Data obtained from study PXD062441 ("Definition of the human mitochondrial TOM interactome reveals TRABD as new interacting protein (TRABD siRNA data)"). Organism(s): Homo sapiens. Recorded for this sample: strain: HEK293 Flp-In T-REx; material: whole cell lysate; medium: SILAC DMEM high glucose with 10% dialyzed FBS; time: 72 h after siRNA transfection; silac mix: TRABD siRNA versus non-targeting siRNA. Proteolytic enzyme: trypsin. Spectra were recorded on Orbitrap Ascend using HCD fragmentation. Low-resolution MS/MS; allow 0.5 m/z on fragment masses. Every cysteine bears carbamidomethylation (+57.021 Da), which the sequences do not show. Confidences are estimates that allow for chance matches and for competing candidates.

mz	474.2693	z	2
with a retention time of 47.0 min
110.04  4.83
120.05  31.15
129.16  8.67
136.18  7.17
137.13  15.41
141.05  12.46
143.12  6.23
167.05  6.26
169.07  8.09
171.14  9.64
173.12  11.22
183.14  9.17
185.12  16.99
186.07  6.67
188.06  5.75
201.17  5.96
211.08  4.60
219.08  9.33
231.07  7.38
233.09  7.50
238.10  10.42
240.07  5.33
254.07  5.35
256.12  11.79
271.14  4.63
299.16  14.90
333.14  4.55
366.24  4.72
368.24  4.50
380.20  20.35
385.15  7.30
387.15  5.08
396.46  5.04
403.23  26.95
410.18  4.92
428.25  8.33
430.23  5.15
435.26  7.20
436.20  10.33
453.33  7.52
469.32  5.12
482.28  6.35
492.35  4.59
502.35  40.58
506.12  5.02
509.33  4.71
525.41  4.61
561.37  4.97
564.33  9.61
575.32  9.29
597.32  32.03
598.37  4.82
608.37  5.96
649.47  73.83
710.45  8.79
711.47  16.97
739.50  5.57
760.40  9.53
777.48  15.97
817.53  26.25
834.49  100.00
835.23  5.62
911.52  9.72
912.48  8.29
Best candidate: IGQFVFAR(+10) (confidence 99%)
PTMs: a heavy SILAC label on R8
Molecular formula: C39[13C]6H68N8[15N]4O10
Precursor error: -2.5 ppm
Share of listed intensity explained: 53%
Bond coverage: 7 of 7
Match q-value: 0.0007
Residues the ladder does not order: none
Fragment assignments:
ion	m/z
imm. F	120.05
a2	143.12
y1-18	167.05
b2	171.14
y1	185.12
y2-18	238.10
y2	256.12
a3	271.14
b3	299.16
y3	403.23
b4-18	428.25
y4	502.35
y5	649.47
y6-17	760.40
y6	777.48
y7-17	817.53
y7	834.49